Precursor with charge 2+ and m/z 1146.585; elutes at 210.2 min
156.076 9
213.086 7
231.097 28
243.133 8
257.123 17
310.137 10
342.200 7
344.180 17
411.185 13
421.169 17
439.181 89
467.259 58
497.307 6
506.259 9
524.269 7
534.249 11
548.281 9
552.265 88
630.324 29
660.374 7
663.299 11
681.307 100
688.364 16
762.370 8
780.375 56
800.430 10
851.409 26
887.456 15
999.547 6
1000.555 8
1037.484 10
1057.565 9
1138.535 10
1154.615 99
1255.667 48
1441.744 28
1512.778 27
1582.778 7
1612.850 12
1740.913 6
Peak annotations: b6 at 681.307; y11 at 1154.615; b4 at 439.181; b5 at 552.265; y4 at 467.259; b7 at 780.375; y12 at 1255.667; y5 at 630.324; y13 at 1441.744; TE internal at 231.097; y14 at 1512.778; b8 at 851.409; y2 at 257.123; b4-H2O at 421.169; TEL internal at 344.180; y8 at 887.456; a4 at 411.185; b5-H2O at 534.249; b6-H2O at 663.299; y7 at 800.430; b3 at 310.137; b10 at 1138.535; b9 at 1037.484; y10 at 1057.565; y1 at 156.076; b7-H2O at 762.370; EL internal at 243.133; TE-H2O internal at 213.086; a5 at 524.269; LEV internal at 342.200
Match: (-17.03)-QPTELEVAWTPGLSGIYPLTH [good]
Explained intensity: 91%
Bond coverage: 15 of 20
Observed mass: 2291.155 Da

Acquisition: Sampled organism(s): Homo sapiens. Recorded for this sample: material: conditioned medium (secretome); treatment: normoxia (21% oxygen); time: 24 h; medium: serum-free DMEM; method: SILAC (heavy R10/K8 and light R0/K0, mixed 1:1); silac mix: bone tropic light, parental heavy. Peptides were fragmented with HCD.